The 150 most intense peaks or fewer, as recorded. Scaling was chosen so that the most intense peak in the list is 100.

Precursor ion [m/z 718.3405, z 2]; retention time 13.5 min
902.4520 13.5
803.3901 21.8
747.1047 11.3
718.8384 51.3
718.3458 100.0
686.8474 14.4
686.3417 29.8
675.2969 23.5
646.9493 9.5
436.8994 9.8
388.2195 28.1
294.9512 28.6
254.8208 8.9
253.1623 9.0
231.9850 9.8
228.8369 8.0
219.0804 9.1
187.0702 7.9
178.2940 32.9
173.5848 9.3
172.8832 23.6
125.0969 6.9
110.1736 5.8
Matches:
  M[Oxidation]ADSLVKGDDGPSK (confidence 90%)
Molecular formula: C58H98N16O24S
Precursor error: +0.3 ppm
Backbone bonds with an ion: 5 of 13
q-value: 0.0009
Order not shown by the fragments: M1-A2, D3-L5, G8-D10, G11-K14
Ions assigned: 388.2195 [y4], 675.2969 [y7 +GDD], 803.3901 [y8 +K], 902.4520 [y9 +V], 219.0804 [b2 +M[Oxidation]A], 686.3417 [parent-64^2], 718.3458 [parent^2], 686.8474 [parent-64^2 iso1]

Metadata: The sample was sourced from Xenopus laevis. Experimental condition: material: egg extract replicating chromatin; fraction: band 06. The proteins had been digested by trypsin. The instrument used was Orbitrap Fusion Lumos.